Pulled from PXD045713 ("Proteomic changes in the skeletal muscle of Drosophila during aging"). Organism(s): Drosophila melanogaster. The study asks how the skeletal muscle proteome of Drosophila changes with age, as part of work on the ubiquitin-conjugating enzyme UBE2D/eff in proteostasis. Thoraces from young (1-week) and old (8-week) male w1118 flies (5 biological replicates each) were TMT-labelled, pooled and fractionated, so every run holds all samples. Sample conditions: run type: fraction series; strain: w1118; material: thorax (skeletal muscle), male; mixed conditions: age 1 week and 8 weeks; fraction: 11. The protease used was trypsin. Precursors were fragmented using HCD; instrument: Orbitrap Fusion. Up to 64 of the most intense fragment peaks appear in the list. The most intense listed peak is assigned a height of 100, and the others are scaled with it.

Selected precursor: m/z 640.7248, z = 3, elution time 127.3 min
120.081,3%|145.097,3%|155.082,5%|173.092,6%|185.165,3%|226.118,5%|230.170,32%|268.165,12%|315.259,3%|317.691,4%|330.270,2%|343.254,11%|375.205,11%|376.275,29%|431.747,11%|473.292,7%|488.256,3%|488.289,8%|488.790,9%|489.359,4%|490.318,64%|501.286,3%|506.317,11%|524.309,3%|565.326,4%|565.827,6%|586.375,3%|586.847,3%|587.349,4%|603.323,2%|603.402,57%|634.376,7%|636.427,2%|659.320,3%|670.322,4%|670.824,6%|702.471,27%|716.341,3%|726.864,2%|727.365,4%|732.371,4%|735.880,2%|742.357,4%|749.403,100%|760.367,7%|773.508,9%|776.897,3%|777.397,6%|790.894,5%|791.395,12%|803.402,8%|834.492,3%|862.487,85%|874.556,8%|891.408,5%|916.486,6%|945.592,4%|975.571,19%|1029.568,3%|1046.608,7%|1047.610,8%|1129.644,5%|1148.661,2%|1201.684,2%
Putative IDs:
* [TMT6plex]-IYQDLLATAVLNK[TMT6plex] (confident)
Calculated mass: 1919.1497 Da
Mass error: +1.5 ppm
Matched intensity: 72%
Measured neutral mass: 1919.153 Da
Order not shown by the fragments: none
Ion assignments: int(AT-CO) 145.10, int(AT-H2O) 155.08, int(AT) 173.09, intact tag 230.17, a1 315.26, b1 343.25, y1 376.28, y2 490.32, b2 506.32, y3 603.40, b3 634.38, y4 702.47, b4-NH3 732.37, b4 749.40, y5 773.51, a5 834.49, b5 862.49, y6 874.56, y7 945.59, b6 975.57, b7 1046.61, b7 13C 1047.61, b8-H2O 1129.64